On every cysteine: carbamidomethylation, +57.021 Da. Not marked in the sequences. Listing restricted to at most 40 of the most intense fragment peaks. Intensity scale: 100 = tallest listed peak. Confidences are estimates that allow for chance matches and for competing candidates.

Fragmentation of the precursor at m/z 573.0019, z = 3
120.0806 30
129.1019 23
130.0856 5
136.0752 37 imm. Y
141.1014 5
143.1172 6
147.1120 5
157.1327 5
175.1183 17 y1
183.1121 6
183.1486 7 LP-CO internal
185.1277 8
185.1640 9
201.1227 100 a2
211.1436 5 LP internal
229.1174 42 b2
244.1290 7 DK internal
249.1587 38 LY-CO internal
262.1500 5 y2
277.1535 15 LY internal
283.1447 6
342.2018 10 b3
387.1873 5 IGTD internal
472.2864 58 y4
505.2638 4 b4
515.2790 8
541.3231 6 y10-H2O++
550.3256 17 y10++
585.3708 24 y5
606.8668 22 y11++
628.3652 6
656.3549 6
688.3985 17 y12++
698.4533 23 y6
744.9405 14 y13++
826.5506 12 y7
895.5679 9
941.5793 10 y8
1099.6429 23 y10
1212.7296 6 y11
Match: DLLYIGTDKLLPISR
ID confidence: 0.99
Calculated monoisotopic mass: 1715.9822 Da; Matched intensity: 79%; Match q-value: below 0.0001; From protein: H/ACA ribonucleoprotein complex subunit (PTTT1_LOCUS2394, A0A8J9X2L0); Species: Phaeodactylum tricornutum; Precursor neutral mass: 1715.984 Da; Residues the ladder does not order: D1-L2, G6-T7, P12-I13

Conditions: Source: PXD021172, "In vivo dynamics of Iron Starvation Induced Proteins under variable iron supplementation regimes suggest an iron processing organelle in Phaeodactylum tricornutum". Origin (species): Phaeodactylum tricornutum. The sample: material: cells. The protein sample was treated with trypsin for digestion. Instrument used: Q Exactive Plus.